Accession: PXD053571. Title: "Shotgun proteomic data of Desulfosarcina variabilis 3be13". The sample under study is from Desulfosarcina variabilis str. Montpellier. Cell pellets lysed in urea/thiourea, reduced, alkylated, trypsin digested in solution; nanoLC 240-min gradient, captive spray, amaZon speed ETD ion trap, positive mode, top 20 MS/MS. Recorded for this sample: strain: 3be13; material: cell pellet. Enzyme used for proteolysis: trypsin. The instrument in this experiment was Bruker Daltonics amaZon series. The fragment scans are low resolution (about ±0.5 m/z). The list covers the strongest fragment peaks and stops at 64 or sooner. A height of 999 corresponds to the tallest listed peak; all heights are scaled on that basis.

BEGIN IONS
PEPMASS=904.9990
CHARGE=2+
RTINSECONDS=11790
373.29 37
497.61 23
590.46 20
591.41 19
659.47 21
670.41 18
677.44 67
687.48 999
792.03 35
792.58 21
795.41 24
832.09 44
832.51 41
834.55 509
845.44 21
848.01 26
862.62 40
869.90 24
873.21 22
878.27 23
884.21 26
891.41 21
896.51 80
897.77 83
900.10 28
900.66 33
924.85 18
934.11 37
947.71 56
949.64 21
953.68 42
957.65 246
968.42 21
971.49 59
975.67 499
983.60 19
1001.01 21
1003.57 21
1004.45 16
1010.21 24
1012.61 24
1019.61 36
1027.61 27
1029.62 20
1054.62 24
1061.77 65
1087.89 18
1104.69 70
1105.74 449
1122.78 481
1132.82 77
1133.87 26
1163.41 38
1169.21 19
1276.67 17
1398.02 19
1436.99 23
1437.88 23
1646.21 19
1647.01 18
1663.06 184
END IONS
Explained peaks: y3 = 373.29, y5 = 590.46, y6 = 687.48, y7 = 834.55, y9 = 1061.77, y10 = 1132.82, y13^2 = 792.03, b5 = 677.44, b7 = 862.62, b8 = 975.67, b9 = 1122.78, b12 = 1436.99, b14 = 1663.06, b5-H2O = 659.47, b8-H2O = 957.65, b9-H2O = 1104.69, b9-NH3 = 1105.74, y10 13C = 1133.87, b12 13C = 1437.88
Proposed sequence: ILWTYANLFPGC(+57.02)LIK [99%]
Modified residues: carbamidomethylation on C12
Elemental formula: C88H133N19O20S
Calculated monoisotopic mass: 1807.9695 Da
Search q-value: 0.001
Neutral mass: 1807.983 Da